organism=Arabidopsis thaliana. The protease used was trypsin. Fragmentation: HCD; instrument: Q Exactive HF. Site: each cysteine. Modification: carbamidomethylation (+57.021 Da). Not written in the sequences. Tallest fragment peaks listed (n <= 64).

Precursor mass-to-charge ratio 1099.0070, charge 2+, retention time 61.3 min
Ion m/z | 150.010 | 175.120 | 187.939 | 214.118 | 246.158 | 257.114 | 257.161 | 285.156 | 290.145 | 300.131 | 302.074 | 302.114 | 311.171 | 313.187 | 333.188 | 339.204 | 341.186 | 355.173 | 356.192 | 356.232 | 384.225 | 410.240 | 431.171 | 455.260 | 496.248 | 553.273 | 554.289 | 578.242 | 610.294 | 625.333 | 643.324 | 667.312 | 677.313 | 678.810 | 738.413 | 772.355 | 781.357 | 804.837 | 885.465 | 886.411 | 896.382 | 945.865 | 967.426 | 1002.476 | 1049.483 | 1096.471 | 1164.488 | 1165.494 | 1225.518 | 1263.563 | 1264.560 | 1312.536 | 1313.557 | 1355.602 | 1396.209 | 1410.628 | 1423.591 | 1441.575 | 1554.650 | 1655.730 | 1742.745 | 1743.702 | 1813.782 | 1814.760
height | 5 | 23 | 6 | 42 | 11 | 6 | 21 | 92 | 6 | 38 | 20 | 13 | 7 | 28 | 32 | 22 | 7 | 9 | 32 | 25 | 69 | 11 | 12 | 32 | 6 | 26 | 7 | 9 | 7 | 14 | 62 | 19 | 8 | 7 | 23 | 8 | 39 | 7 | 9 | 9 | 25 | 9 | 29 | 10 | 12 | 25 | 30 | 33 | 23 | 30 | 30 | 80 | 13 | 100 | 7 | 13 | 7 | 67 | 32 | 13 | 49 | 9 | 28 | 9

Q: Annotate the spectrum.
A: 175.120 (y1+), 214.118 (b3+), 246.158 (y2+), 257.161 (a4+), 285.156 (b4+), 313.187 (internal AAAV), 333.188 (y3+), 384.225 (b5+), 455.260 (b6+), 496.248 (y4+), 553.273 (y5+), 610.294 (y6+), 625.333 (b8-H2O+), 667.312 (y7+), 738.413 (b9-H2O+), 781.357 (y8+), 885.465 (b10+), 896.382 (y9+), 967.426 (y10+), 1096.471 (y11+), 1225.518 (y12+), 1312.536 (y13+), 1423.591 (y14-H2O+), 1441.575 (y14+), 1554.650 (y15+), 1655.730 (y16+), 1742.745 (y17+), 1813.782 (y18+)

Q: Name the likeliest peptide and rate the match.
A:
  AAAAVASTLESEEADNGGGYSAR [very strong, 99%]

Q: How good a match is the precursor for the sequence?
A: Against the calculated m/z of 1099.0038, the error is +2.9 ppm.

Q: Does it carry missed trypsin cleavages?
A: Missed cleavages: none.